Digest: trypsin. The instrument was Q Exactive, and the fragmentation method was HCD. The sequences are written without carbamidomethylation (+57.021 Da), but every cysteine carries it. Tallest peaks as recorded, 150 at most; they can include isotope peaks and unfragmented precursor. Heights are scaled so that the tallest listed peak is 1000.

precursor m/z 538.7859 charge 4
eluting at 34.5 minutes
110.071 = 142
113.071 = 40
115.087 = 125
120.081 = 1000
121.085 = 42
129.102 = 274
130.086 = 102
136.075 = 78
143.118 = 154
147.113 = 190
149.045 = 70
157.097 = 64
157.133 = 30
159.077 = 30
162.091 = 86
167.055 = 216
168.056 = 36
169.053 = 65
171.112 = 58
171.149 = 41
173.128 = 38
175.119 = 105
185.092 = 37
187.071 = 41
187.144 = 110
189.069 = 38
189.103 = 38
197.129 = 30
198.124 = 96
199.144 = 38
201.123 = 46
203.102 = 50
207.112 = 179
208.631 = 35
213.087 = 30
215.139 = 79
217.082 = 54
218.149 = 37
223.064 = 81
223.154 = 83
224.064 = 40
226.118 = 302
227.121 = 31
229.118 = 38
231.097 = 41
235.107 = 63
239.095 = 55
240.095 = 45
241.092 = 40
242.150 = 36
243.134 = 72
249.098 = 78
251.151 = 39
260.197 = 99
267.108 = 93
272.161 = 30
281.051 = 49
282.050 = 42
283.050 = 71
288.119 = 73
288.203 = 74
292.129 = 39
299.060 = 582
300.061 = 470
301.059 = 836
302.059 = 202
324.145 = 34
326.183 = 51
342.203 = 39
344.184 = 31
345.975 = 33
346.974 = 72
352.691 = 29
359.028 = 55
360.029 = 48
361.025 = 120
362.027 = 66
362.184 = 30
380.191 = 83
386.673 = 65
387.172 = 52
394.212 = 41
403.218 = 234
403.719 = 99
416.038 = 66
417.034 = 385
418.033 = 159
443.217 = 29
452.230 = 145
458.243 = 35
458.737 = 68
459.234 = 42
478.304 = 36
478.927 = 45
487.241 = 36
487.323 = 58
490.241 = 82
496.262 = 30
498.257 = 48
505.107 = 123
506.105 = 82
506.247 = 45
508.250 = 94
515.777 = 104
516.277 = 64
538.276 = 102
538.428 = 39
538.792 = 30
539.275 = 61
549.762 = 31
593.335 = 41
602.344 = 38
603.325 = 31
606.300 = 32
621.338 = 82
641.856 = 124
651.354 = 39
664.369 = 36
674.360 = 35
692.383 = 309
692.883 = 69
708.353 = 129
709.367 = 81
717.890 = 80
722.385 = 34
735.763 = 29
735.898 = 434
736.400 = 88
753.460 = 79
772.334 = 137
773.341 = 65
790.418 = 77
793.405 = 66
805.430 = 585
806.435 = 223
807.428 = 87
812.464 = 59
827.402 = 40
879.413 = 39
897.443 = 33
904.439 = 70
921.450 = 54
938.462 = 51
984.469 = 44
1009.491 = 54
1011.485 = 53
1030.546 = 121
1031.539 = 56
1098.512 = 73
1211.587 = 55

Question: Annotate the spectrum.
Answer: 175.119 [y(1) +R] | 288.203 [y(2) +I] | 651.354 [y(5) +PHE] | 326.183 [y(5)++] | 805.430 [y(7) +PG] | 403.218 [y(7)++] | 1030.546 [y(9) +PQ] | 515.777 [y(9)++] | 344.184 [y(9)+++] | 267.108 [b(2) +EH] | 380.191 [b(3) +L] | 508.250 [b(4) +Q] | 621.338 [b(5) +L] | 722.385 [b(6) +T] | 938.462 [b(8) +TD] | 1009.491 [b(9) +A] | 674.360 [b(12)++ +IPQ] | 394.212 [y(7)-H2O++] | 458.243 [y(8)-H2O++] | 458.737 [y(8)-NH3++] | 249.098 [b(2)-H2O] | 362.184 [b(3)-H2O] | 490.241 [b(4)-H2O] | 603.325 [b(5)-H2O] | 352.691 [b(6)-H2O++] | 110.071 [imm(H)] | 403.719 [y(7)++ isotope] | 459.234 [y(8)-NH3++ isotope] | 516.277 [y(9)++ isotope] | 806.435 [y(7) isotope]

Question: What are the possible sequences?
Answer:
* EHLQLTTDAIPQPGPHEIR (0.99)

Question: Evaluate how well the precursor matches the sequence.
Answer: The calculated m/z is 538.7841, so the error is +3.4 ppm.

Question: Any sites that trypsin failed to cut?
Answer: Zero missed sites.

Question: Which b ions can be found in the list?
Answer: b2, b3, b4, b5, b6, b8, b9 and b12.

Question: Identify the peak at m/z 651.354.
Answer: The peak at m/z 651.354 is y(5): the last 5 residues (PHEIR), charge 1+.